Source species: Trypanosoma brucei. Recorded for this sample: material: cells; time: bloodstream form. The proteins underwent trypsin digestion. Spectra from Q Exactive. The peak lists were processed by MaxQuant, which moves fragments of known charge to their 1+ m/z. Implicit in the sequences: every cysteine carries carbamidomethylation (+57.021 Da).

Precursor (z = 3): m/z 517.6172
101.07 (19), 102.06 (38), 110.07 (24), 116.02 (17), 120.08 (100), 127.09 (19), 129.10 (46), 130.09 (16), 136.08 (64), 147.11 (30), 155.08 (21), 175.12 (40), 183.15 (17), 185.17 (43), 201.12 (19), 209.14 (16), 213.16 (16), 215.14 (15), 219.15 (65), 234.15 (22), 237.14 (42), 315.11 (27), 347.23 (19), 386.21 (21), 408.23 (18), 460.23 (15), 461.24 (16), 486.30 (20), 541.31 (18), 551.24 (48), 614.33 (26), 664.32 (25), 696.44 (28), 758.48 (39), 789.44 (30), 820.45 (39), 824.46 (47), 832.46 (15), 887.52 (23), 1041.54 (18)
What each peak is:
| m/z | ion |
|---|---|
| 101.07 | imm Q |
| 102.06 | imm E |
| 110.07 | imm H |
| 129.10 | y1-18 |
| 130.09 | y1-17 |
| 147.11 | y1 |
| 209.14 | a2 |
| 234.15 | y2 |
| 237.14 | b2 |
| 315.11 | PGC internal |
| 347.23 | y3 |
| 551.24 | b5 |
| 664.32 | b6 |
| 758.48 | y7 |
| 887.52 | y8 |
Ranking:
* HVPGCLEGQLLLSK, 0.99
Formula: C68H115N19O20S
Calculated monoisotopic mass: 1549.8286 Da
Error: +0.7 ppm
Share of listed intensity explained: 37%
From protein: Uncharacterized protein (Tb09.160.5670, Q38EI1)
Organism: Trypanosoma brucei
Precursor neutral mass: 1549.830 Da